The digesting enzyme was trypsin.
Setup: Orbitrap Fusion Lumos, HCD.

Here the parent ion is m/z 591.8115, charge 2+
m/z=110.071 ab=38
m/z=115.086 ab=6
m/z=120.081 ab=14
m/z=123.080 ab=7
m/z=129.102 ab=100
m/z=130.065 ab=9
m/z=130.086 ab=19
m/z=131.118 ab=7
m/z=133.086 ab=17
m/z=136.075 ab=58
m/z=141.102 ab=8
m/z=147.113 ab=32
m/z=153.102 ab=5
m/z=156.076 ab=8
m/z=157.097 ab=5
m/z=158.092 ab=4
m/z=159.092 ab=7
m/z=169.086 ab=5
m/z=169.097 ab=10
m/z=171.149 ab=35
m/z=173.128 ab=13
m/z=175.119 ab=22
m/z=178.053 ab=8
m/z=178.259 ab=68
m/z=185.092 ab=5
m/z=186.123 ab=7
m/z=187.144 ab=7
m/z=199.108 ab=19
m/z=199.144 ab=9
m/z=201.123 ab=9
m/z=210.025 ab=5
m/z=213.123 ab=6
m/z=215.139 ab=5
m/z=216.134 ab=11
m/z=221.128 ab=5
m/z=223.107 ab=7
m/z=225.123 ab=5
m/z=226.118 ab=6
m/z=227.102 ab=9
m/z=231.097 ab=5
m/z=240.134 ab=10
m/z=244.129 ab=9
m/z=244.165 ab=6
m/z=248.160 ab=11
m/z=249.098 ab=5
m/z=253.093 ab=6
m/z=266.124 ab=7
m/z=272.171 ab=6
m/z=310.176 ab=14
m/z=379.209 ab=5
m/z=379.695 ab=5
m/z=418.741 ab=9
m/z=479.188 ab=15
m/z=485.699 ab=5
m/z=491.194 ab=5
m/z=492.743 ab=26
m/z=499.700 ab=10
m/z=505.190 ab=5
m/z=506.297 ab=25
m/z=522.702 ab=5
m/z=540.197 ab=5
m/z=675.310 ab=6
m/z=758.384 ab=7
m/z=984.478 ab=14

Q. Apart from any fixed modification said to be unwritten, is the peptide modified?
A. None.

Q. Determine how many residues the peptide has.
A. 10 residues long.

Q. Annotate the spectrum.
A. 147.113 is y1 | 310.176 is y2 | 506.297 is y4 | 758.384 is y6 | 379.695 is y6++ | 984.478 is y8 | 492.743 is y8++ | 199.144 is b2 | 129.102 is y1-H2O | 130.086 is y1-NH3 | 171.149 is a2 | 479.188 is PEHD internal | 675.310 is PEHDPV internal | 110.071 is Imm-H | 136.075 is Imm-Y

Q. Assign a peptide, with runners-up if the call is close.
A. {"VVPEHDPVYK": "98%"}

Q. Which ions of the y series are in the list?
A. y1, y2, y4, y6 and y8.

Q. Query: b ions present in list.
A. b2.

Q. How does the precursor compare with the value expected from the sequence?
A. From the calculated m/z, 591.8113, an error of +0.3 ppm follows.

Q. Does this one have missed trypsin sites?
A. No site was missed.